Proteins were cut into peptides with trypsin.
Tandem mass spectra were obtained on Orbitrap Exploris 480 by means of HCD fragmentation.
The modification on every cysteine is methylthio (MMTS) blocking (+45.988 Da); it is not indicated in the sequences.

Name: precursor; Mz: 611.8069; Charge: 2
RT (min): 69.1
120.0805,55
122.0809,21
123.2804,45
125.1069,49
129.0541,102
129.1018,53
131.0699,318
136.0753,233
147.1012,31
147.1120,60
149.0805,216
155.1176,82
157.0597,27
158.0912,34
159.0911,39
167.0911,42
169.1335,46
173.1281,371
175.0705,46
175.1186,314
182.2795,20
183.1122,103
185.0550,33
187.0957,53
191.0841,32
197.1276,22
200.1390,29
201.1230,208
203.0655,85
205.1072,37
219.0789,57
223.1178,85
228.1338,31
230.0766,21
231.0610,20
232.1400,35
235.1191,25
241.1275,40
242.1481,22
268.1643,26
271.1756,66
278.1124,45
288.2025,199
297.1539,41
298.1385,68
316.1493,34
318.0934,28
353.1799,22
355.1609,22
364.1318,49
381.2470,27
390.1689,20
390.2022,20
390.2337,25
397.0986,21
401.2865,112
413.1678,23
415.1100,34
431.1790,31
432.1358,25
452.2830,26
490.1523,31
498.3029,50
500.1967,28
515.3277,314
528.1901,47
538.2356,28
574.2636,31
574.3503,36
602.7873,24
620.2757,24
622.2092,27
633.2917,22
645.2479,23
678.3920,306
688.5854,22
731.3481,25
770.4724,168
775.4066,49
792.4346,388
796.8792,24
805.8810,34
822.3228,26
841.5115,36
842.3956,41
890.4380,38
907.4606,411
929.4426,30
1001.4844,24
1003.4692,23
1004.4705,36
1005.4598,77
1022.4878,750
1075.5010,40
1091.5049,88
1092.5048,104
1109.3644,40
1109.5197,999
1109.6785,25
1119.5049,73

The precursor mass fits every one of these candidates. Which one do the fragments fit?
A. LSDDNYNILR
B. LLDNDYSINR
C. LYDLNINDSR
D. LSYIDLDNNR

A, i.e. LSDDNYNILR.

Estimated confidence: 0.99
Identified fragments:
y(9) 1109.5197
y(8) 1022.4878
y(7) 907.4606
y(6) 792.4346
a(2) 173.1281
y(4) 515.3277
y(1) 175.1186
y(5) 678.3920
imm Y 136.0753
b(2) 201.1230
y(2) 288.2025
y(3) 401.2865
y(9)-H2O iso1 1092.5048
b(2)-H2O 183.1122
y(9)-H2O 1091.5049
int SD 203.0655
y(8)-NH3 1005.4598
b(3)-H2O 298.1385
y(2)-NH3 271.1756
y(4)-NH3 498.3029
y(6)-NH3 775.4066
b(5)-NH3 528.1901
int SD-CO 175.0705
int NY 278.1124
y(7)-NH3 890.4380
y(8)-H2O 1004.4705
y(1)-NH3 158.0912
b(3) 316.1493
int SD-H2O 185.0550
b(4) 431.1790
int NI 228.1338
int NI-CO 200.1390
int SDD 318.0934
b(7) 822.3228
int SDDN 432.1358
b(4)-H2O 413.1678
int DN 230.0766
int DD 231.0610